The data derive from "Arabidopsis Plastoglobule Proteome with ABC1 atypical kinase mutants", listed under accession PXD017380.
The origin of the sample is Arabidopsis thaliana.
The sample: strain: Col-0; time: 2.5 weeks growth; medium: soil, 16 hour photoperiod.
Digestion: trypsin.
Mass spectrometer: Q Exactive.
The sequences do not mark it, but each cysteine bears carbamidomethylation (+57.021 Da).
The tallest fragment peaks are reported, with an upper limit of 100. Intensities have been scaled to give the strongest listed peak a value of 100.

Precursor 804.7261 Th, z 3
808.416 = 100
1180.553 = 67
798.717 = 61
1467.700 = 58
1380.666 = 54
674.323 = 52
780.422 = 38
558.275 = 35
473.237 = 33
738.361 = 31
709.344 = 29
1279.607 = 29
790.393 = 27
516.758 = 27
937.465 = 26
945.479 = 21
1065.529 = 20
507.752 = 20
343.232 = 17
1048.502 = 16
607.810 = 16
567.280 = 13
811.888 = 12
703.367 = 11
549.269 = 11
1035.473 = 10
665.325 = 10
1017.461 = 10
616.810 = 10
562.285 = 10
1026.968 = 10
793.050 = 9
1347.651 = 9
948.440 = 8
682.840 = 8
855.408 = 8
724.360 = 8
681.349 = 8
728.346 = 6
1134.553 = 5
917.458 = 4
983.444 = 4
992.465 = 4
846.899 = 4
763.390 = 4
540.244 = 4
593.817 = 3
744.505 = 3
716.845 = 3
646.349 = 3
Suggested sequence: RANGYFVHSTVDQFSGESSPVK
Assignment confidence: 0.99
Other contenders: none found
Monoisotopic mass: 2411.1506 Da
Intensity explained: 91%
Bond coverage: 13 of 21
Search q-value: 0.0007
Observed mass: 2411.156 Da
Order not shown by the fragments: R1-F6, P20-K22
What each peak is: 343.232 is y3; 473.237 is b8++; 507.752 is b9-H2O++; 516.758 is b9++; 558.275 is b10-H2O++; 567.280 is b10++; 607.810 is b11-H2O++; 616.810 is b11++; 646.349 is y6; 665.325 is b12-H2O++; 674.323 is b12++; 681.349 is a6; 703.367 is y7; 709.344 is b6; 738.361 is b13++; 780.422 is a7; 790.393 is y8; 798.717 is precursor-H2O+++; 808.416 is b7; 811.888 is b14++; 846.899 is b15-NH3++; 855.408 is b15++; 937.465 is y9; 945.479 is b8; 948.440 is b17++; 983.444 is b18-NH3++; 1026.968 is b19-NH3++; 1035.473 is b19++; 1048.502 is y10-NH3; 1065.529 is y10; 1180.553 is y11; 1279.607 is y12; 1347.651 is b12; 1380.666 is y13; 1467.700 is y14